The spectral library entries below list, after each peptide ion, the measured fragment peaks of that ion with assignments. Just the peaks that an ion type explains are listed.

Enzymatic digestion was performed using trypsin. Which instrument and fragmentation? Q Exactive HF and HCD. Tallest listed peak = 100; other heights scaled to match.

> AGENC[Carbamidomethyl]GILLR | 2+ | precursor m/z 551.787
84.0449	11	Imm-E-18
86.0967	42	Imm-L/I
101.0712	9	a2
102.0550	34	Imm-E
129.0652	23	b2
133.0428	9	Imm-C(cam)
158.0920	6	y1-17
159.0765	6	GE-28 internal
175.1184	49	y1
187.0708	13	GE internal
226.0819	9	EN-18 internal
244.0914	9	EN internal
258.1069	16	b3
288.2017	36	y2
355.1218	9	b4-17
366.2129	7	y6^2
372.1498	17	b4
401.2863	70	y3
423.2329	7	y7^2
514.3682	11	y4
571.3907	100	y5
731.4225	57	y6
828.4319	8	y7-17
845.4654	61	y7
957.4710	6	y8-17
974.4991	8	y8
1031.5171	9	y9
How sure: 0.99

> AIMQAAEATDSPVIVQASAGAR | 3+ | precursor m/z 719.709
169.1331	14	PV-28 internal
175.1188	13	y1
185.1280	10	b2
197.1279	17	PV internal
228.1320	9	VQ internal
260.1057	13	MQ internal
303.1756	16	y3
461.2444	36	y5
515.2624	16	b5
532.2845	51	y6
534.8066	9	y11^2
586.3017	13	b6
643.3147	17	y7-17
660.3351	78	y7
715.3437	12	b7
759.4095	100	y8
786.3741	11	b8
872.4938	53	y9
971.5572	11	y10
1068.6093	26	y11
1071.4801	19	b11-18
1089.4834	20	b11
1285.5919	15	b13
How sure: 0.90

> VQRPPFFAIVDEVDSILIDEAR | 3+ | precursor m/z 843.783
175.1192	11	y1
185.1275	4	AI internal
215.1023	7	VD internal
228.1339	5	b2
245.0761	14	DE internal
246.1561	15	y2
328.1850	5	IVD internal
344.1452	16	VDE internal
375.1979	21	y3
384.2344	14	b3
436.7416	6	b7^2
472.2604	38	b8^2
490.2240	37	y4
528.8018	41	b9^2
578.3358	13	b5
603.3083	55	y5
635.8496	14	b11^2
700.3716	29	b12^2
716.3922	98	y6
725.4019	11	b6
749.9090	10	b13^2
807.4175	4	b14^2
829.4773	31	y7
841.9285	7	b15-18^2
850.9351	11	b15^2
872.4732	15	b7
898.4754	9	b16-18^2
907.4767	5	b16^2
915.5228	9	a8
916.5102	48	y8
943.5129	69	b8
1028.5978	14	a9
1031.5355	100	y9
1056.5985	52	b9
1130.6042	35	y10
1155.6591	17	b10
1241.6337	7	y11-18
1259.6394	18	y11
1270.6902	16	b11
1356.6688	5	y12-18
1357.6707	6	y12-18 iso1
1374.6703	56	y12
1399.7400	15	b12
1455.7180	4	y13-18
1473.7500	22	y13
1682.8376	5	b15-18
How sure: 0.99

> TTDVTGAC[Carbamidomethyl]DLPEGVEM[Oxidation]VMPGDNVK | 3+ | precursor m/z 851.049
284.1226	11	PEG internal
300.1165	12	b3-18
318.1296	14	b3
360.2216	9	y3
417.1978	8	b4
503.7386	6	y9^2
512.2314	11	PEGVE internal
518.2433	11	b5
628.2967	10	b7-18
629.3230	100	y6
646.3046	10	b7
659.2654	11	PEGVEM[Oxidation] internal
742.3565	16	y7-18
759.3463	22	y14^2
760.3607	47	y7
859.4294	12	y8
1006.4564	18	y9
1008.4562	7	y19-18^2
1016.4384	12	b10-18
1034.4398	22	b10
1135.5120	21	y10
1291.5905	12	y12
1517.6610	14	y14
How sure: 0.99